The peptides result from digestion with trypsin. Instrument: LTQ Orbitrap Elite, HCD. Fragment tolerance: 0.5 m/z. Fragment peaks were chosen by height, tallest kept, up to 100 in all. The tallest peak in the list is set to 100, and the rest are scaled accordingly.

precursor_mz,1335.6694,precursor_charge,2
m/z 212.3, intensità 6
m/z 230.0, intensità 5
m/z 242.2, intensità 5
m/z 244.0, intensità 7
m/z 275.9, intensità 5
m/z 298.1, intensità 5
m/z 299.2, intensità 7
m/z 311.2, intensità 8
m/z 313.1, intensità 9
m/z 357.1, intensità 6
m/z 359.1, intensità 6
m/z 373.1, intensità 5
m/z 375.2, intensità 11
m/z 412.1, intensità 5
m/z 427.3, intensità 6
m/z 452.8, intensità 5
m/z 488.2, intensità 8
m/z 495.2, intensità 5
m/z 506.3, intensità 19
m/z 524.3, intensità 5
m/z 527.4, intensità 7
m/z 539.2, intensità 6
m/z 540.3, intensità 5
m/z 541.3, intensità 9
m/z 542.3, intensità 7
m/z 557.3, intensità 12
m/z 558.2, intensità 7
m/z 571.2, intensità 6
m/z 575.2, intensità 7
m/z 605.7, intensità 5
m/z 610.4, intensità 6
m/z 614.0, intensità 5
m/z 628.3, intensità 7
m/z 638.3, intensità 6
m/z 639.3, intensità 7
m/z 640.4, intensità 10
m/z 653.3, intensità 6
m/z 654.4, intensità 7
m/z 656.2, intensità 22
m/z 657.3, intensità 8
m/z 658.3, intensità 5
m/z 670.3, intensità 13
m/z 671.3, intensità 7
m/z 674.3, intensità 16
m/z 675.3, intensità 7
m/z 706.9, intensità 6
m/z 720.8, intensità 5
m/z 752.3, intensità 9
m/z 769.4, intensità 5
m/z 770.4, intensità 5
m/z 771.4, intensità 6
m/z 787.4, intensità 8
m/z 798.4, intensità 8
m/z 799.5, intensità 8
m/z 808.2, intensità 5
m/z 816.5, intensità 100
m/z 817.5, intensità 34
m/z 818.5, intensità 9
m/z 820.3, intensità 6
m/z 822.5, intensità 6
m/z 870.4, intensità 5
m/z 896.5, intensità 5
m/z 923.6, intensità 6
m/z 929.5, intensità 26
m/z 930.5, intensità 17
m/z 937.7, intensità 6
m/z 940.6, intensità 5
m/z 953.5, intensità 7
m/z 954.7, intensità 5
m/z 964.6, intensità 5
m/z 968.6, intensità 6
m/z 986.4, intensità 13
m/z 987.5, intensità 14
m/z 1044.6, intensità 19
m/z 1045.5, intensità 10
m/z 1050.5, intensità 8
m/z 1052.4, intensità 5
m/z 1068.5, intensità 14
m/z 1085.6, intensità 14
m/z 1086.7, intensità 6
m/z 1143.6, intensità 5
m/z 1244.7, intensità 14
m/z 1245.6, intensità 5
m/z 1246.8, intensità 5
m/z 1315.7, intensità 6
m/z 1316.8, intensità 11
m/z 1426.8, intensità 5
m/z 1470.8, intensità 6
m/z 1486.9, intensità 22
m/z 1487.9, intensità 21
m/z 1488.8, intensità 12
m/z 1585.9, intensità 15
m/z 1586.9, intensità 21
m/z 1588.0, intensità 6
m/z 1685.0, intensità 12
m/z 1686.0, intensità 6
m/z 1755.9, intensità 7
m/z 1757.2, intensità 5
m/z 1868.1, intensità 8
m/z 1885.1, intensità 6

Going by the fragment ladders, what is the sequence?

Since the precursor at m/z 1335.6694 has charge 2+, its neutral mass is 2669.324 Da.

Reading the y ions from the C-terminus, with water plus a proton (19.018) as the start:
y 375.2: +356.2 = residues left unassigned
y 506.3: +131.1 = M
y 816.5: +310.2 = maybe F + Y, or M(+15.99) + Y; order not shown
y 929.5: +113.0 = L/I
y 1044.6: +115.1 = D
y 1143.6: +99.0 = V
y 1244.7: +101.1 = T
y 1315.7: +71.0 = A
y 1486.9: +171.2 = maybe G + N; order not shown
y 1585.9: +99.0 = V
y 1685.0: +99.1 = V
y 1755.9: +70.9 = A
Last y ion to whole peptide (MH+): 914.4 = residues left unassigned

b ions read from the N-terminal end; the starting point is a proton (1.007):
b2 230.0: +229.0 = maybe D + N, or K/Q + T; order not shown
b3 359.1: +129.1 = E
b4 488.2: +129.1 = E
b5 575.2: +87.0 = S
b6 674.3: +99.1 = V
b7 787.4: +113.1 = L/I
b9 986.4: +199.0 = maybe A + K/Q; order not shown
b10 1085.6: +99.2 = V
b 1426.8: +341.2 = residues left unassigned

Given the precursor mass, the b ion at 787.4 and the y ion at 1755.9 break bonds that are 128.0 apart: K/Q

Combined: <229.0>EESVL(K/Q)AVV<171.2>ATVDL<310.2>M<356.2>. These steps give only the mass of each gap. Leu and Ile weigh the same, so both are written L.

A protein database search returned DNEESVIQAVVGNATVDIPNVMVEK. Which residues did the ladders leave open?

- DN: calculated 229.070, observed 229.0
- GN: calculated 171.064, observed 171.2
- PNV: calculated 310.164, observed 310.2
- VEK: calculated 356.206, observed 356.2
The whole peptide comes to 2669.322 Da, against 2669.324 measured.

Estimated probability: 0.99
Identified fragments: {"b2-H2O": 212.3, "b2": 230.0, "b3": 359.1, "y3": 375.2, "b4": 488.2, "y4": 506.3, "b5-H2O": 557.3, "b5": 575.2, "b6-H2O": 656.2, "b6": 674.3, "b6 iso1": 675.3, "b7-H2O": 769.4, "b7": 787.4, "y7-H2O": 798.4, "y7": 816.5, "y7 iso1": 817.5, "y8": 929.5, "y8 iso1": 930.5, "b9-H2O": 968.6, "b9": 986.4, "y9": 1044.6, "y9 iso1": 1045.5, "b10-NH3": 1068.5, "b10": 1085.6, "b10 iso1": 1086.7, "y10": 1143.6, "y11": 1244.7, "y11 iso1": 1245.6, "y12": 1315.7, "b14": 1426.8, "y14": 1486.9, "y14 iso1": 1487.9, "y15": 1585.9, "y16": 1685.0, "y16 iso1": 1686.0, "y17": 1755.9}